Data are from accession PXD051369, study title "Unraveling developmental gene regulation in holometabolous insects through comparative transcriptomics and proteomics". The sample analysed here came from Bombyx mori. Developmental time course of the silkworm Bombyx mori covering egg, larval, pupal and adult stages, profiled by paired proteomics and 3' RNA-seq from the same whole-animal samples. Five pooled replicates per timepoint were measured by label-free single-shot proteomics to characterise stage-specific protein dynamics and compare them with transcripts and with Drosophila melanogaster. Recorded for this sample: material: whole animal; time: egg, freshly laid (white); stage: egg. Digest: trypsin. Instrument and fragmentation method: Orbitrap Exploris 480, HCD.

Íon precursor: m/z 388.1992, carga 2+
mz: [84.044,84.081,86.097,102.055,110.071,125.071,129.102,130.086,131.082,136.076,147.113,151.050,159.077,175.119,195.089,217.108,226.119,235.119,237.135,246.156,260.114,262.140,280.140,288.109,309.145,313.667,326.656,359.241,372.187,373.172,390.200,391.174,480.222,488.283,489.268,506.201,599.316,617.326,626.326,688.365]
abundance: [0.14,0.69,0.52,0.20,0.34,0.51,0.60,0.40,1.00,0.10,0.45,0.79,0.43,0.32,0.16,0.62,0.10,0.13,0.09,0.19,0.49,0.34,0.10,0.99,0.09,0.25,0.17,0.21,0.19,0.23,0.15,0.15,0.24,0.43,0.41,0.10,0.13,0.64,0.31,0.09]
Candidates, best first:
1. SAEEIAR, probable, 90%
PTMs: none
Elemental formula: C31H54N10O13
Monoisotopic mass: 774.3872 Da
Bonds covered: 6 of 6
Source protein: Replication protein A subunit (BmRPA1, Q5TLD3)
Location: 523-529
Taxon: Bombyx mori
Measured neutral mass: 774.384 Da
Residues the ladder does not order: none
Peaks accounted for:
| m/z | ion |
|---|---|
| 84.044 | imm E-H2O |
| 86.097 | imm L/I |
| 102.055 | imm E |
| 131.082 | a2 |
| 159.077 | b2 |
| 175.119 | y1 |
| 246.156 | y2 |
| 359.241 | y3 |
| 488.283 | y4 |
| 599.316 | y5-H2O |
| 617.326 | y5 |
| 688.365 | y6 |